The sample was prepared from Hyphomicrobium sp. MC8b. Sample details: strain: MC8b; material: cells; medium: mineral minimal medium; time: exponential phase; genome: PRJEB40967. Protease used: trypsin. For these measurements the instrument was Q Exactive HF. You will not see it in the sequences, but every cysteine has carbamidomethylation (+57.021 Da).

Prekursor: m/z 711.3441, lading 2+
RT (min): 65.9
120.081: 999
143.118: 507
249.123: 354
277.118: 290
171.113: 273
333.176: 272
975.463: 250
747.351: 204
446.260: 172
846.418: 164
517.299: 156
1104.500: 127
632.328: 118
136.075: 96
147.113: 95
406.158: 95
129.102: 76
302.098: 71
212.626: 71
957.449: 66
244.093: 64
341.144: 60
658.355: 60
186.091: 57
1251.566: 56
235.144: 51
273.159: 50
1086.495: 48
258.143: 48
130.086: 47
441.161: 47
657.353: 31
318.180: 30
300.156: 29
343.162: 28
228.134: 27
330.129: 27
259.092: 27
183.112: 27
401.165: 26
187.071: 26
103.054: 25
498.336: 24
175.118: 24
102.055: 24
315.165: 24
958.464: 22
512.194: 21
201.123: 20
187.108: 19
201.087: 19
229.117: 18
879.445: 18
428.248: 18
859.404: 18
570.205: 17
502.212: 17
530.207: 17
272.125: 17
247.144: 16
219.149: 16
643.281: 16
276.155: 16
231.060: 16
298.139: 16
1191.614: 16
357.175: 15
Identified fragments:
  120.081 F immonium
  143.118 a2
  249.123 FE-CO internal
  277.118 FE internal
  171.113 b2
  333.176 y3
  975.463 y9
  747.351 y7
  446.260 y4
  846.418 y8
  517.299 y5
  1104.500 y10
  632.328 y6
  147.113 y1
  406.158 FEE internal
  129.102 y1-H2O
  302.098 DDA internal
  957.449 y9-H2O
  1251.566 y11
  1086.495 y10-H2O
  258.143 y2-H2O
  130.086 y1-NH3
  318.180 b3
  300.156 DAL internal
  330.129 VDD internal
  259.092 EE internal
  401.165 VDDA internal
  187.071 DA internal
  102.055 E immonium
  315.165 y3-H2O
  201.123 EV-CO internal
  229.117 EV internal
  428.248 y4-H2O
  247.144 VF internal
  219.149 VF-CO internal
  276.155 y2
  231.060 DD internal
  357.175 DALG internal
Peptide call: AVFEEVDDALGEK, probability 99%
Precursor error: +1.0 ppm; Explained intensity: 83%; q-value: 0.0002; From protein: Malonyl CoA-acyl carrier protein transacylase (SAMN04488557_3990, A0A1I7NWB8); Protein positions: 30-42; Order not fixed by the main ion series: A1-V2